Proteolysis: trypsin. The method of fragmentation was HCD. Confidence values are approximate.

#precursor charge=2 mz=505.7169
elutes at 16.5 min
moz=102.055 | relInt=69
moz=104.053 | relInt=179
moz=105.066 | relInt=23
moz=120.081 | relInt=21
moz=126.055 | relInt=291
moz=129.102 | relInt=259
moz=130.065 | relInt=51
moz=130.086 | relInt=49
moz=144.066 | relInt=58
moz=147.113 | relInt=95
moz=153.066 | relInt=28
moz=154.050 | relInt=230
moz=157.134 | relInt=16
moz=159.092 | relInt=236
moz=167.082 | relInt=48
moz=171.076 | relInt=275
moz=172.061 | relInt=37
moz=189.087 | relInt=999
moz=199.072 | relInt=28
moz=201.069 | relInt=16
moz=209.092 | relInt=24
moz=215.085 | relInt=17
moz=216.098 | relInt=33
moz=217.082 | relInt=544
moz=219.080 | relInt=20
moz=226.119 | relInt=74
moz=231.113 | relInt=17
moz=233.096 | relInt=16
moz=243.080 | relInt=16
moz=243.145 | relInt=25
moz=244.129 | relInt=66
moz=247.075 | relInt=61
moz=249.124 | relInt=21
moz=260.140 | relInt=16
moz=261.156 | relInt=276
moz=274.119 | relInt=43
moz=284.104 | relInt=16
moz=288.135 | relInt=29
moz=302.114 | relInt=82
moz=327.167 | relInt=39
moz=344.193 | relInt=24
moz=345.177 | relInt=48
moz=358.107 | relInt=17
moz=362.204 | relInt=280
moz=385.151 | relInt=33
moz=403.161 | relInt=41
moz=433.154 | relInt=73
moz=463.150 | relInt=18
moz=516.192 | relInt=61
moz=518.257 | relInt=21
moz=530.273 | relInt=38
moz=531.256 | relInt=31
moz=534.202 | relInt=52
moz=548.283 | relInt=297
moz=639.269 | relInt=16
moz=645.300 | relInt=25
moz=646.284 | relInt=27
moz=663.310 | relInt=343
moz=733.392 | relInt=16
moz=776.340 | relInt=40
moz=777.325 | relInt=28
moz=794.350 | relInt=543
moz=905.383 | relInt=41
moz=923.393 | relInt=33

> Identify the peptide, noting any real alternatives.
* SEMDWTNK | 0.99

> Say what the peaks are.
147.113 y1+; 261.156 y2+; 362.204 y3+; 548.283 y4+; 663.310 y5+; 794.350 y6+; 923.393 y7+; 217.082 b2+; 463.150 b4+; 129.102 y1-H2O+; 130.086 y1-NH3+; 243.145 y2-H2O+; 244.129 y2-NH3+; 344.193 y3-H2O+; 345.177 y3-NH3+; 530.273 y4-H2O+; 531.256 y4-NH3+; 645.300 y5-H2O+; 646.284 y5-NH3+; 776.340 y6-H2O+; 777.325 y6-NH3+; 905.383 y7-H2O+; 199.072 b2-H2O+; 189.087 a2+; 216.098 int(TN); 219.080 int(MD-CO); 247.075 int(MD); 260.140 int(WT-CO); 274.119 int(DW-CO); 288.135 int(WT); 302.114 int(DW); 385.151 int(DWT-H2O); 403.161 int(DWT); 433.154 int(MDW); 534.202 int(MDWT); 102.055 immonium E; 104.053 immonium M; 159.092 immonium W

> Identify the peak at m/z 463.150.
Peak m/z 463.150 -> b4+: the first 4 residues (SEMD), charge 1+.

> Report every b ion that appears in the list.
b2 and b4.

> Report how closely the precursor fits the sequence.
The calculated m/z comes out at 505.7160, for an error of +1.7 ppm.